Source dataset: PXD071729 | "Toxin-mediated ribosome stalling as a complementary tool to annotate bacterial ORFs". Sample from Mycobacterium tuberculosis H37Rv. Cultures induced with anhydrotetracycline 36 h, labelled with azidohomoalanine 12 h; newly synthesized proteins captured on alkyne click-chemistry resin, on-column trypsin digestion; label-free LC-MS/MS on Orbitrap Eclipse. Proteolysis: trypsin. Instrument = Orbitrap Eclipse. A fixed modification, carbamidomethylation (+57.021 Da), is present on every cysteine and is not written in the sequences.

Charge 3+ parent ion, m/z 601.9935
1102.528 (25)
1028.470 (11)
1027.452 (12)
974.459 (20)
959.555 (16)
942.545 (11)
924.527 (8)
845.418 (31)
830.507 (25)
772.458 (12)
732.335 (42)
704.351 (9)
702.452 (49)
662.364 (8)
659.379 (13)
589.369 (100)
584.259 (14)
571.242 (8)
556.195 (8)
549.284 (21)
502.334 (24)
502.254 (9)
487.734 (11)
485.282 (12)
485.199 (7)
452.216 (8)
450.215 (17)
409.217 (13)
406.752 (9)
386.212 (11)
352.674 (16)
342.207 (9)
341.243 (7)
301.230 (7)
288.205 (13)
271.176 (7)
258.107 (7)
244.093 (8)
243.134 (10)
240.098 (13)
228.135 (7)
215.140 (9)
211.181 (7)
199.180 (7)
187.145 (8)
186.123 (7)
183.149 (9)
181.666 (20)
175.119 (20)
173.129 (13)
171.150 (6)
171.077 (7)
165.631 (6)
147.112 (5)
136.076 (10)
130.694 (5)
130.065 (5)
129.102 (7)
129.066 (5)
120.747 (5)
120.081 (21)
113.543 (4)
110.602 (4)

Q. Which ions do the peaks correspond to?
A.
175.119: y1 +R
288.205: y2 +I
502.334: y4 +TL
589.369: y5 +S
702.452: y6 +I
830.507: y7 +Q
959.555: y8 +E
732.335: b6
845.418: b7 +L
974.459: b8 +E
487.734: b8^2
1102.528: b9 +Q
271.176: y2-NH3
406.752: y7-H2O^2
187.145: internal-TL-CO
215.140: internal-TL
240.098: internal-EQ-H2O
243.134: internal-EL
258.107: internal-EQ

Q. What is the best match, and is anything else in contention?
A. ADM[+15.9949]RELLEQISTLIR (99%)

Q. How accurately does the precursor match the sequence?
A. Error +1.5 ppm vs. calculated m/z 601.9926.

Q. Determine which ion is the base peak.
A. Peak at m/z 589.369, assigned y5: the last 5 residues (STLIR), charge 1+.

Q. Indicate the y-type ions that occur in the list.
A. y1, y2, y4, y5, y6, y7 and y8.

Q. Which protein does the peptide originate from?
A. Conserved protein (Rv2237A, I6XDU8), residues 59 to 73.